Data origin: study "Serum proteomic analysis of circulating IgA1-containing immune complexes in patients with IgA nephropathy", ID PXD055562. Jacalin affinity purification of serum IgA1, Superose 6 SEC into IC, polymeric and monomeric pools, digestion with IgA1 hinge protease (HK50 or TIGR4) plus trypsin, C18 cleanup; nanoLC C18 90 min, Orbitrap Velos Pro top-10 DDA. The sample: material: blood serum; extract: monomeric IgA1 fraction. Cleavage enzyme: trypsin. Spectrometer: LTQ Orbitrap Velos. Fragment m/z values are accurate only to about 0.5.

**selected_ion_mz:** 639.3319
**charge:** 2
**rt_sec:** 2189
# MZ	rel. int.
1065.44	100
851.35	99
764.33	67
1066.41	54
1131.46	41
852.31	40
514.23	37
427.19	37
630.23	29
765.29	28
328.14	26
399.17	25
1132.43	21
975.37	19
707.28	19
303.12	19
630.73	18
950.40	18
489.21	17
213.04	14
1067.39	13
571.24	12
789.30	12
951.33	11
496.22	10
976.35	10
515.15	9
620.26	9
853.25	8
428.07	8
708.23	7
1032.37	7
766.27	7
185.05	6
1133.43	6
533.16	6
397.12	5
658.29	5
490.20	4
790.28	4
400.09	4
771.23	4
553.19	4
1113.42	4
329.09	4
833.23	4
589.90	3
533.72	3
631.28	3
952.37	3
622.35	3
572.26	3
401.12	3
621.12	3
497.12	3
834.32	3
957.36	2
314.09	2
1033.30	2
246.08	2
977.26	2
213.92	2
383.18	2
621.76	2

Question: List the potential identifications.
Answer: {"VIDVSGSMWGVK": "confident"}

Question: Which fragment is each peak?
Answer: 1065.44 -> y(10); 851.35 -> y(8); 764.33 -> y(7); 1066.41 -> y(10) 13C; 1131.46 -> b(11); 852.31 -> y(8) 13C; 514.23 -> b(5); 427.19 -> b(4); 630.23 -> precursor-H2O++; 765.29 -> y(7) 13C; 328.14 -> b(3); 399.17 -> a(4); 1132.43 -> b(11) 13C; 975.37 -> b(9); 707.28 -> y(6); 303.12 -> y(3); 950.40 -> y(9); 489.21 -> y(4); 213.04 -> b(2); 571.24 -> b(6); 789.30 -> b(8); 951.33 -> y(9) 13C; 496.22 -> b(5)-H2O; 976.35 -> b(9) 13C; 515.15 -> b(5) 13C; 620.26 -> y(5); 428.07 -> b(4) 13C; 708.23 -> y(6) 13C; 1032.37 -> b(10); 185.05 -> a(2); 533.16 -> y(10)++; 658.29 -> b(7); 490.20 -> y(4) 13C; 790.28 -> b(8) 13C; 771.23 -> b(8)-H2O; 553.19 -> b(6)-H2O; 1113.42 -> b(11)-H2O; 833.23 -> y(8)-H2O; 589.90 -> y(11)++; 572.26 -> b(6) 13C; 621.12 -> y(5) 13C; 497.12 -> b(5)-H2O 13C; 957.36 -> b(9)-H2O; 1033.30 -> b(10) 13C; 246.08 -> y(2)

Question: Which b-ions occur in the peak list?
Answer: b2, b3, b4, b5, b6, b7, b8, b9, b10 and b11.

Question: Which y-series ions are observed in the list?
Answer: y2, y3, y4, y5, y6, y7, y8, y9, y10 and y11.

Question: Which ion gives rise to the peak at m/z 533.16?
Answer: m/z 533.16 = y(10)++; the last 10 residues (DVSGSMWGVK), charge 2+.

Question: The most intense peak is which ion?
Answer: Ion y(10) is the peak at m/z 1065.44: the last 10 residues (DVSGSMWGVK), charge 1+.